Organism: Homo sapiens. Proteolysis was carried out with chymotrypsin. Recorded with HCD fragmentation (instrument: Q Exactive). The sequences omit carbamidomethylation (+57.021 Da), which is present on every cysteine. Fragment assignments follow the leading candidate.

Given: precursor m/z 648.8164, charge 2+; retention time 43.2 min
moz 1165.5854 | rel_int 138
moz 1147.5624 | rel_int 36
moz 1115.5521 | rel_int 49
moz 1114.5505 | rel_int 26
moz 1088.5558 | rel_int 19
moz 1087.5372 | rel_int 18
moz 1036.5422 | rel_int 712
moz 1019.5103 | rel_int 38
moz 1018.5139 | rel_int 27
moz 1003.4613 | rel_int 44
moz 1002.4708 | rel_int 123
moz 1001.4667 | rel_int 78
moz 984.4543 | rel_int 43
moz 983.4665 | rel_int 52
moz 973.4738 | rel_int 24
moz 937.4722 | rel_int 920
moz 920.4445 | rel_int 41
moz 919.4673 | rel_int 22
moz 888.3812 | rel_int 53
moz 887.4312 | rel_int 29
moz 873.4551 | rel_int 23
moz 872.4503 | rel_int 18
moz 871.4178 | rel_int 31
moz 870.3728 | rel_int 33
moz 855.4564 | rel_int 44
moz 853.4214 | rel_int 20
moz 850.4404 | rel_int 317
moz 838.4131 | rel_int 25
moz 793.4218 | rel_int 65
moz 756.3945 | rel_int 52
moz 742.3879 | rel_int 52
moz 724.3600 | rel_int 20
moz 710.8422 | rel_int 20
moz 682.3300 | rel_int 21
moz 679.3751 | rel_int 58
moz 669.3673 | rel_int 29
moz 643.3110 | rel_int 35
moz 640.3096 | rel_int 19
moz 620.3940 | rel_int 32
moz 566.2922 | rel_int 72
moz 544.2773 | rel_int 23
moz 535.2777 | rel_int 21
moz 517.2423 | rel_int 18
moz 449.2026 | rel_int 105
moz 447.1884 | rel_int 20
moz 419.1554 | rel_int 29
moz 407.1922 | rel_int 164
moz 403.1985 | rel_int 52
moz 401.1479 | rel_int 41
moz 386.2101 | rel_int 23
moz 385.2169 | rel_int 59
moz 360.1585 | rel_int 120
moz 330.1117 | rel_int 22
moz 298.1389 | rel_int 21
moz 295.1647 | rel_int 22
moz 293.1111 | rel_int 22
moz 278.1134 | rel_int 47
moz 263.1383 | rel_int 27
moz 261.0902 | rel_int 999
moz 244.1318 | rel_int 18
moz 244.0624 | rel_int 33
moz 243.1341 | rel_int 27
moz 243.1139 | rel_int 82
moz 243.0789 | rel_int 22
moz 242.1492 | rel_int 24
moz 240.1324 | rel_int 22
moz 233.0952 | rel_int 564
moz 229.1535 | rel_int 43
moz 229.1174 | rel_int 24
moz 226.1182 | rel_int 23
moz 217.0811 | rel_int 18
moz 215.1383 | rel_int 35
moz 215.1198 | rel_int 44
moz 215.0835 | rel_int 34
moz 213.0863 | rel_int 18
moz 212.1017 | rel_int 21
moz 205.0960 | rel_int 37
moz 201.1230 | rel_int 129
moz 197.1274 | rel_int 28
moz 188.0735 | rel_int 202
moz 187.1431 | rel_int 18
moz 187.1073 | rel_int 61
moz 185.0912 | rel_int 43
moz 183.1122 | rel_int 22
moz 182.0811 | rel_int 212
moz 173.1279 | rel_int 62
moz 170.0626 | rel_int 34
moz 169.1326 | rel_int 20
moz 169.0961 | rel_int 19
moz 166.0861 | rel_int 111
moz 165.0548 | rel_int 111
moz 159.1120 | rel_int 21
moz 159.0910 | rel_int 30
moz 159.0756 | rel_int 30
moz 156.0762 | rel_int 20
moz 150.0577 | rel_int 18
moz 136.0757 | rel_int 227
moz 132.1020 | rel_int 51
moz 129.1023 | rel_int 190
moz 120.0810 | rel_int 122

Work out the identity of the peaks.
182.08 y1, 295.16 y2, 566.29 y4, 679.38 y5, 793.42 y6, 850.44 y7, 937.47 y8, 1036.54 y9, 1165.59 y10, 261.09 b2, 360.16 b3, 447.19 b4, 887.43 b8, 1002.47 b9, 1115.55 b10, 919.47 y8-H2O, 920.44 y8-NH3, 1019.51 y9-NH3, 243.08 b2-H2O, 984.45 b9-H2O, 233.10 a2, 159.11 VS-CO internal, 169.10 VS-H2O internal, 187.11 VS internal, 201.12 EV-CO internal, 229.12 EV internal, 385.22 LRD internal, 136.08 Imm-Y

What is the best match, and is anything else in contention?
MEVSGNLRDLY 0.99

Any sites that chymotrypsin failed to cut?
2 missed: after L7 and L10.

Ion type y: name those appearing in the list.
y1, y2, y4, y5, y6, y7, y8, y9 and y10.

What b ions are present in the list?
b2, b3, b4, b8, b9 and b10.

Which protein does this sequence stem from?
Splicing factor 3A subunit 3 (SF3A3, Q12874), residues 51 to 61.